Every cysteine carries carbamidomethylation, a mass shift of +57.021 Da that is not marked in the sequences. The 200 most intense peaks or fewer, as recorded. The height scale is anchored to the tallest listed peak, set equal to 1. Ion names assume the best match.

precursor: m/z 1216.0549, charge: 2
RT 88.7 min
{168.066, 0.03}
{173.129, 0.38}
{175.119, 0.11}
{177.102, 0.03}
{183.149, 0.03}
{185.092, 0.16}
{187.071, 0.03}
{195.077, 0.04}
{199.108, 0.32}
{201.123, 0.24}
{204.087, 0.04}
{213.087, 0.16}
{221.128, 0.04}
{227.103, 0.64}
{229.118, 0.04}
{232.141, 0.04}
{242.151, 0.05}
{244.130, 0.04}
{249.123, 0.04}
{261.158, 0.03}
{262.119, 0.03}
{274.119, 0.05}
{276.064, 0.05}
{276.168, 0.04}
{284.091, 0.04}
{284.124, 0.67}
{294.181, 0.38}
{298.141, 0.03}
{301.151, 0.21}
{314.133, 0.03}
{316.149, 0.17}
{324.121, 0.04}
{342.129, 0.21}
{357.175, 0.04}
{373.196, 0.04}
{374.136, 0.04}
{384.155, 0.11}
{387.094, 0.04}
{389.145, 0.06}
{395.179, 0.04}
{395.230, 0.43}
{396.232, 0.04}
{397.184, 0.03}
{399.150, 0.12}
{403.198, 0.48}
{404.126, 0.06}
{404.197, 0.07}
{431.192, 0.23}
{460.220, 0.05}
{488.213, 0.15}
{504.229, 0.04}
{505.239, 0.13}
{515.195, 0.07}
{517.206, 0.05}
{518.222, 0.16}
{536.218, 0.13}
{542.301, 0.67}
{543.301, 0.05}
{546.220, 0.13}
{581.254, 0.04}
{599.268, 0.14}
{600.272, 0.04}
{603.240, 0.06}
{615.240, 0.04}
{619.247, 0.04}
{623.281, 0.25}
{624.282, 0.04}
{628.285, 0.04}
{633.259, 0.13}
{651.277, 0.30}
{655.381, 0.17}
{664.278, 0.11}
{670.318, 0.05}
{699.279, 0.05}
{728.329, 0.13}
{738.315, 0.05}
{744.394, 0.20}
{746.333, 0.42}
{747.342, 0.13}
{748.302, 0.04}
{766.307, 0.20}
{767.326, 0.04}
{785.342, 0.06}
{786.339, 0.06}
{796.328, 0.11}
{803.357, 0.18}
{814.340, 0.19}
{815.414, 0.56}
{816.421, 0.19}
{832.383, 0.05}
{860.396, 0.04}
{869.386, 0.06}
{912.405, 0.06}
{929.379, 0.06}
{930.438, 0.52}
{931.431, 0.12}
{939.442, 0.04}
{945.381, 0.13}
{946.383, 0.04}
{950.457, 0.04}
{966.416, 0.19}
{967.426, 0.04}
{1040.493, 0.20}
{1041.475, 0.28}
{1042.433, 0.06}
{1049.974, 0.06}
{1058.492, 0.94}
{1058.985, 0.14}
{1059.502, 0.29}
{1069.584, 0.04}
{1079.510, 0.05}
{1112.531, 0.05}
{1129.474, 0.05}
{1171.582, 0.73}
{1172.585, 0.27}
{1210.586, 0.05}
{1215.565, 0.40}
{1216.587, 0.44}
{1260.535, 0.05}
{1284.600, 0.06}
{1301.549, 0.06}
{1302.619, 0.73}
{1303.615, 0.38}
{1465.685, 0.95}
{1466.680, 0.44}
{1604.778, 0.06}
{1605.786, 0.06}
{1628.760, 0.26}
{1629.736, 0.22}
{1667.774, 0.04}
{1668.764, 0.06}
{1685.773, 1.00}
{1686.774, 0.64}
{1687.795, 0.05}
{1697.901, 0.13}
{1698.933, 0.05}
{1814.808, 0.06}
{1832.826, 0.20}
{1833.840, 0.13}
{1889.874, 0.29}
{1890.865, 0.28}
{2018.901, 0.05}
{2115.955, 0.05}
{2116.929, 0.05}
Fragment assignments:
- y2, 294.18
- y3, 395.23
- y4, 542.30
- y5, 655.38
- y6, 815.41
- y7, 930.44
- y8, 1058.49
- y9, 1171.58
- y10, 1302.62
- y11, 1465.69
- y12, 1628.76
- y13, 1685.77
- y14, 1832.83
- y15, 1889.87
- y16, 2018.90
- y17, 2115.96
- b2, 201.12
- b3, 316.15
- b6, 599.27
- b7, 746.33
- b8, 803.36
- b9, 966.42
- b10, 1129.47
- b11, 1260.54
- y2-H2O, 276.17
- y8-H2O, 1040.49
- y8-NH3, 1041.48
- y10-H2O, 1284.60
- y13-H2O, 1667.77
- y13-NH3, 1668.76
- y14-H2O, 1814.81
- y17-NH3^2, 1049.97
- b3-H2O, 298.14
- b6-H2O, 581.25
- b7-H2O, 728.33
- b8-H2O, 785.34
- a2, 173.13
- int DP-CO, 185.09
- int EG, 187.07
- int PE-CO, 199.11
- int DP, 213.09
- int FT-CO, 221.13
- int PE, 227.10
- int LD, 229.12
- int IQ, 242.15
- int FT, 249.12
- int IF, 261.16
- int GFG, 262.12
- int DC, 276.06
- int PEG, 284.12
- int DPE-H2O, 324.12
- int DPE, 342.13
- int IQD, 357.18
- int GYY, 384.16
- int DPEG, 399.15
- int QDC, 404.13
- int PEGF, 431.19
- int PEGFG, 488.21
- int GYYM, 515.20
- int IQDC, 517.21
- int DCIF, 536.22
- int PEGFGY, 651.28
- y3 M+1, 396.23
- y4 M+1, 543.30
- b6 M+1, 600.27
- b7 M+1, 747.34
- y6 M+1, 816.42
- b9 M+1, 967.43
- y8 M+1, 1059.50
- y9 M+1, 1172.59
- y10 M+1, 1303.62
- y11 M+1, 1466.68
- y13 M+1, 1686.77
- y14 M+1, 1833.84
- y15 M+1, 1890.87
First choice: SLDPEGFGYYMIQDCIFTFK
Estimated confidence: near certain
Close rivals: -
Mods: only the fixed ones | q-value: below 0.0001 | Taxon: Dreissena polymorpha | Observed mass: 2430.095 Da | Residues whose order the peaks leave open: S1-L2, F19-K20

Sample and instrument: Species: Dreissena polymorpha. Proteins were cut into peptides with trypsin. The peptides were measured on Q Exactive.